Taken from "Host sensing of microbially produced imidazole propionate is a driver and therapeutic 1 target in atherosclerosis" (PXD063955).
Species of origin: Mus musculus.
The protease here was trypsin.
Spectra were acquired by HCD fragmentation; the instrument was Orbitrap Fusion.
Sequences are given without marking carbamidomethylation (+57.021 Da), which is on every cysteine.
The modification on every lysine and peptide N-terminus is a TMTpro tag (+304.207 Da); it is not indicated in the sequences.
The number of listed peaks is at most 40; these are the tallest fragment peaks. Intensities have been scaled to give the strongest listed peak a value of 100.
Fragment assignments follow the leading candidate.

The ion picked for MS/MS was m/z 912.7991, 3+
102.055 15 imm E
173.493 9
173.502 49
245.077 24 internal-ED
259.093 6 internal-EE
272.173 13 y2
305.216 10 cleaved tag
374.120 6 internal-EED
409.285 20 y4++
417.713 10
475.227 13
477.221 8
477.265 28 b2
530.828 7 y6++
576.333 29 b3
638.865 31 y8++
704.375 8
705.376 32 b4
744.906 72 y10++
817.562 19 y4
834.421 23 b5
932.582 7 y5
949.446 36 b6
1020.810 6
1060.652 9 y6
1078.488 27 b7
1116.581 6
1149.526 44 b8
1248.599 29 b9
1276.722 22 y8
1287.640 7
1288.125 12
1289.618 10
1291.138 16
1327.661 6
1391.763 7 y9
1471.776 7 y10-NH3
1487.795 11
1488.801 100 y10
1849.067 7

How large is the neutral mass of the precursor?
It is 2735.375 Da, since (m/z − 1.00728) × 3 gives that value.

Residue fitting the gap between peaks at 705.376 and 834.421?
Taking the difference yields 129.045, in agreement with glutamate (E), residue mass 129.043.

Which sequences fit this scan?
GDVEEDEAVPDSEQDIKPR
Probability correct: 99%

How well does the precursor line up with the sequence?
Referenced to the computed m/z of 912.7988, the error is +0.3 ppm.

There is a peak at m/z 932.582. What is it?
m/z 932.582 = y5; the last 5 residues (DIKPR), charge 1+.

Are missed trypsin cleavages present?
The peptide contains none.

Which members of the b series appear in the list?
b2, b3, b4, b5, b6, b7, b8 and b9.